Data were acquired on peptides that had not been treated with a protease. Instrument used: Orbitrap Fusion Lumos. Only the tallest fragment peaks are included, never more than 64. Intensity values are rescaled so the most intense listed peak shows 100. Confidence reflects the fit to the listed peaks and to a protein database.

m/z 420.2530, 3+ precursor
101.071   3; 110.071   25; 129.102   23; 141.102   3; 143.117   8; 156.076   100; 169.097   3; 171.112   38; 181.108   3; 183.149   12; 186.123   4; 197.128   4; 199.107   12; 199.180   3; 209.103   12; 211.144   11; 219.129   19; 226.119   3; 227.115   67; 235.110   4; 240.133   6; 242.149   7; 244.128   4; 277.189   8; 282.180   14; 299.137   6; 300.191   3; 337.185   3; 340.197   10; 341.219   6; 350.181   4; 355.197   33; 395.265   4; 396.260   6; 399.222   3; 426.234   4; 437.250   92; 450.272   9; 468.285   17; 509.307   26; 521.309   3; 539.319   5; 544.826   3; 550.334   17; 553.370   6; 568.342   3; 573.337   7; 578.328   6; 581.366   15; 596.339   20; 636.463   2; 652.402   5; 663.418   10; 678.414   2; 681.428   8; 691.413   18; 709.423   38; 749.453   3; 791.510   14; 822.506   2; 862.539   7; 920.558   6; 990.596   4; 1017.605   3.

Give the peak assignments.
156.076 y1 +H, 227.115 y2 +A, 340.197 y3 +I, 437.250 y4 +P, 219.129 y4^2+, 550.334 y5 +I, 663.418 y6 +L, 791.510 y7 +K, 396.260 y7^2+, 920.558 y8 +E, 1017.605 y9 +P, 509.307 y9^2+, 544.826 y10^2+ +A, 573.337 y11^2+ +G, 171.112 b2 +LG, 242.149 b3 +A, 596.339 b6 +PEK, 709.423 b7 +L, 822.506 b8 +I, 209.103 y2-18, 578.328 b6-18, 691.413 b7-18, 143.117 a2, 568.342 a6, 681.428 a7, 141.102 internal AP-28, 169.097 internal AP, 183.149 internal IP-28, 211.144 internal IP, 226.119 internal GAP, 282.180 internal PIA, 337.185 internal PEK-18, 355.197 internal PEK, 395.265 internal IPIA, 426.234 internal APEK, 581.366 internal PEKLI, 678.414 internal PEKLIP, 110.071 immonium H

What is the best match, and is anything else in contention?
LGAPEKLIPIAH, 0.90

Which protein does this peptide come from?
Alpha-crystallin B chain (LOC103518597, A0A1S4EMS5), residues 183 to 194; number of other genes with the same peptide: 1.

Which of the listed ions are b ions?
b2, b3, b6, b7 and b8.

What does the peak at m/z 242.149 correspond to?
Assignment for m/z 242.149: b3, i.e. the first 3 residues (LGA), charge 1+.